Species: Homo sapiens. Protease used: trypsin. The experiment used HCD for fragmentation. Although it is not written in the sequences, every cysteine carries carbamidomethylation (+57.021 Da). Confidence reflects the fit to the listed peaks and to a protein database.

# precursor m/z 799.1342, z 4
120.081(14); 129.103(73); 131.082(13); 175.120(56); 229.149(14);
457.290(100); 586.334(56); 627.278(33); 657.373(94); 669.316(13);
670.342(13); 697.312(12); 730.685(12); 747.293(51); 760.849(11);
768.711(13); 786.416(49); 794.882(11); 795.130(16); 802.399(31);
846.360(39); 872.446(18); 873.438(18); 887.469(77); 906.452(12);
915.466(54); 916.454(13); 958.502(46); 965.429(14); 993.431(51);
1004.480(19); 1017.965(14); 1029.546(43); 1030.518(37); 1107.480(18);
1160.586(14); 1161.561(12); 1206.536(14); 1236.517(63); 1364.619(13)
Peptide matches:
* SADSDRDVFNEKPSKEEVMAATQ[Deamidated]AEGPKR: high, 99%
Mods: deamidation on Q23; Elemental formula: C132H213N39O51S; Monoisotopic mass: 3192.4993 Da; Error: +2.6 ppm; Protein match: Peptidylprolyl isomerase domain and WD repeat-containing protein 1 (PPWD1, Q96BP3); Position in protein: 461-489; Taxon: Homo sapiens
Assigned peaks: 175.120: y_1 | 457.290: y_4 | 229.149: y_4^2 | 586.334: y_5 | 657.373: y_6 | 786.416: y_7 | 887.469: y_8 | 958.502: y_9 | 1029.546: y_10 | 1160.586: y_11 | 915.466: y_17^2 | 747.293: b_7 | 846.360: b_8 | 993.431: b_9 | 1107.480: b_10 | 1236.517: b_11 | 1364.619: b_12 | 906.452: y_17-H2O^2 | 131.082: a_2 | 794.882: precursor-NH3^4 | 670.342: internal-PSKEEV | 120.081: imm(F) | 795.130: precursor-NH3^4 13C